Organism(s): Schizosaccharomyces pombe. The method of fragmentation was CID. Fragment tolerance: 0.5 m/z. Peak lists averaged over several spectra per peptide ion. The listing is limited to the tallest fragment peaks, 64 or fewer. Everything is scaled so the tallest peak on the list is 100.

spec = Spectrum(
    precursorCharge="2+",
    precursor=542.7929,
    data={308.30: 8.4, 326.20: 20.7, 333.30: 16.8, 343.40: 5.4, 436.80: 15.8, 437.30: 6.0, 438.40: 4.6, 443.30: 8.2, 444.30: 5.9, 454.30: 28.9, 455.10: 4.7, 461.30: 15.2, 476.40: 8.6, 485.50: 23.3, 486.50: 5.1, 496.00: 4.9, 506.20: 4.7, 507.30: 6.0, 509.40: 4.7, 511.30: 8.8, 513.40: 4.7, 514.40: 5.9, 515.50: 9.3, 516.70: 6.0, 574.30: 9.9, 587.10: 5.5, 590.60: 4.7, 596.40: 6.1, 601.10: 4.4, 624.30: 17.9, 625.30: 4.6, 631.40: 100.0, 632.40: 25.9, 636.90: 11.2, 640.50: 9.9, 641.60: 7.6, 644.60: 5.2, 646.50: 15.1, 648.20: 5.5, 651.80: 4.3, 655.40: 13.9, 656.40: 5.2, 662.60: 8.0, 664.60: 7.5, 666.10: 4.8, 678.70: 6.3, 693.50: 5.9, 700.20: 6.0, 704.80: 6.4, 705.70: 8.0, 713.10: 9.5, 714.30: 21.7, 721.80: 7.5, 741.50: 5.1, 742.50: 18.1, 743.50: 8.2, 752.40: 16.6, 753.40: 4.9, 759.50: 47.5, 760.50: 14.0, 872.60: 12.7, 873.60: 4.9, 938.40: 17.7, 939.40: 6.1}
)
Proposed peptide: DPLQGIQWK
Certainty: high, 99%
Elemental formula: C50H77N13O14
Bonds covered: 8 of 8
Protein match: Probable electron transfer flavoprotein-ubiquinone oxidoreductase, mitochondrial (SPAC20G8.04c, P87111)
Protein's organism: Schizosaccharomyces pombe
Order not shown by the fragments: none
What each peak is: b3-H2O (308.30); b3 (326.20); y2 (333.30); y7^2 (436.80); y3-H2O (443.30); b4 (454.30); b4 iso1 (455.10); y3 (461.30); y8^2 (485.50); b5 (511.30); y4 (574.30); a6 (596.40); b6 (624.30); b6 iso1 (625.30); y5 (631.40); y5 iso1 (632.40); b7 (752.40); b7 iso1 (753.40); y6 (759.50); y6 iso1 (760.50); y7 (872.60); y7 iso1 (873.60); b8 (938.40); b8 iso1 (939.40)